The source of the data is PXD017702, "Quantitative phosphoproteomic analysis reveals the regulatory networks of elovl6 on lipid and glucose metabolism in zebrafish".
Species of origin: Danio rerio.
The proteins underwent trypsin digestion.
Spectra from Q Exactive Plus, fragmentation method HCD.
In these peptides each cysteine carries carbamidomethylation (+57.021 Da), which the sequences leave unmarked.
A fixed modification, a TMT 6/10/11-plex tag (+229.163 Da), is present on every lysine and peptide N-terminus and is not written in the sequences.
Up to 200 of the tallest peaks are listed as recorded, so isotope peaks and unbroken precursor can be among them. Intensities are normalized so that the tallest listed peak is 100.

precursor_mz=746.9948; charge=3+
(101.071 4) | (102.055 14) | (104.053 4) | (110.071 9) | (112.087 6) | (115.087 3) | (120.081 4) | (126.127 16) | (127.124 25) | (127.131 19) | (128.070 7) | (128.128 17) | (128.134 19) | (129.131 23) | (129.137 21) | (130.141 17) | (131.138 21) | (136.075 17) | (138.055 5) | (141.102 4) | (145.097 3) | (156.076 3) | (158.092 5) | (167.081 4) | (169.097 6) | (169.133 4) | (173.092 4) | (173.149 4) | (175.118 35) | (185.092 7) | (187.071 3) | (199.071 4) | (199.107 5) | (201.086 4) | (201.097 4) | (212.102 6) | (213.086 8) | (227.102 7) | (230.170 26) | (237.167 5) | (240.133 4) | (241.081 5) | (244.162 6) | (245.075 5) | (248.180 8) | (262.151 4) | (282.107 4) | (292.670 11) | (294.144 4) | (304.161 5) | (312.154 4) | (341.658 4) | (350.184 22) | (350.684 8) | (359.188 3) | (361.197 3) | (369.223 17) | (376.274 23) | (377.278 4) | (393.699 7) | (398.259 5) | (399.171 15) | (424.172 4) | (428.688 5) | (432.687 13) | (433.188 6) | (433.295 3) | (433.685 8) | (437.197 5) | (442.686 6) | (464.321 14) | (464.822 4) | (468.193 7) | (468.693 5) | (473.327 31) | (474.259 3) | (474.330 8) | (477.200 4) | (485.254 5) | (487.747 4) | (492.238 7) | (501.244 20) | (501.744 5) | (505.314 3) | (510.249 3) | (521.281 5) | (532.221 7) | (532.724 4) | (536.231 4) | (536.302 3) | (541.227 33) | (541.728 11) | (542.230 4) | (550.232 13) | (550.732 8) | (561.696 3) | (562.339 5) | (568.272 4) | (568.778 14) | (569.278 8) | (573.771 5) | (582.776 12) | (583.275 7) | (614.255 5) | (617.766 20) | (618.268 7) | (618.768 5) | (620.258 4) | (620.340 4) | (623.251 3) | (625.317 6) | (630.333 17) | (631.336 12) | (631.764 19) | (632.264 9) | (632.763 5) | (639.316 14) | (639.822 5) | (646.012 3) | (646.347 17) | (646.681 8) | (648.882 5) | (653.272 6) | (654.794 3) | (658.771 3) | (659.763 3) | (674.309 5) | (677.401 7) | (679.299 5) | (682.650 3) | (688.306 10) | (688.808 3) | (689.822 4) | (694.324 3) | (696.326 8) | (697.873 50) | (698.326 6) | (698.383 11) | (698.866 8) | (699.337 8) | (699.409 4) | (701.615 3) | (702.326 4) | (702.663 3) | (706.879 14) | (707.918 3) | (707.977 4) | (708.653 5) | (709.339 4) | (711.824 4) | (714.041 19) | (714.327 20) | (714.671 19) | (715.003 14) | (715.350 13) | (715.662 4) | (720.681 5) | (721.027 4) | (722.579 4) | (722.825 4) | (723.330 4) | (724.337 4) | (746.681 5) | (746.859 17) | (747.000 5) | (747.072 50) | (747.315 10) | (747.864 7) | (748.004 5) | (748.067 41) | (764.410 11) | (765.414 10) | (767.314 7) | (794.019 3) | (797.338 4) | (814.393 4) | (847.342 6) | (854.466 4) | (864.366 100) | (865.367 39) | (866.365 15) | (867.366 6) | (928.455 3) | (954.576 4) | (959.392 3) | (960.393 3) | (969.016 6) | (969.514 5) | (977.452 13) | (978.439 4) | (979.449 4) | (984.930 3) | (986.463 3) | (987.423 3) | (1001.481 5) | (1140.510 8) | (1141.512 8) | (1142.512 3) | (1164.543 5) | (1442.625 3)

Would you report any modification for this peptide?
Affirmative: phosphorylation on S3.

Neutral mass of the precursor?
The neutral mass is 2237.963 Da, from (m/z − 1.00728) × 3.

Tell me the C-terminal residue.
Arginine, R.

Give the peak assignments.
864.37: y7
865.37: y7 isotope
175.12: y1
541.23: b7-H2O^2+
230.17: intact tag
127.12: tag reporter
129.13: tag reporter
350.18: b4-H3PO4^2+
129.14: tag reporter
131.14: tag reporter
714.33: prec-H3PO4^3+
501.24: b7-H3PO4^2+
127.13: tag reporter
128.13: tag reporter
631.76: b8^2+
136.08: Imm-Y
128.13: tag reporter
130.14: tag reporter
126.13: tag reporter
866.37: y7 2nd isotope
399.17: b4^2+
639.32: b9-H3PO4^2+
102.06: Imm-E
550.23: b7^2+
977.45: y8
432.69: y7^2+
582.78: b8-H3PO4^2+
541.73: b7-H2O^2+ isotope
292.67: b3-H3PO4^2+
688.31: b9^2+
632.26: b8^2+ isotope
1140.51: y9
1141.51: y9 isotope
350.68: b4-H3PO4^2+ isotope
550.73: b7^2+ isotope
583.28: b8-H3PO4^2+ isotope
767.31: y6
393.70: b5-H3PO4^2+
867.37: y7 3rd isotope
112.09: Imm-R-NH3
653.27: y5
212.10: PN internal
442.69: b5^2+
847.34: y7-NH3
433.19: y7^2+ isotope
1001.48: b7-H3PO4
437.20: y3
632.76: b8^2+ 2nd isotope
679.30: b9-H2O^2+
501.74: b7-H3PO4^2+ isotope
639.82: b9-H3PO4^2+ isotope
1164.54: b8-H3PO4
158.09: y1-NH3
797.34: b4
101.07: Imm-Q
477.20: b6-H2O^2+
542.23: b7-H2O^2+ 2nd isotope
104.05: Imm-M
424.17: y7-NH3^2+
341.66: b3^2+
623.25: b8-NH3^2+
1442.63: y12
1142.51: y9 2nd isotope
688.81: b9^2+ isotope

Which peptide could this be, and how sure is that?
RES[Phospho]DSSQYLPNSEMMR, probability 0.99

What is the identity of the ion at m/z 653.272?
What appears at m/z 653.272 is y5, namely the last 5 residues (SEMMR), charge 1+.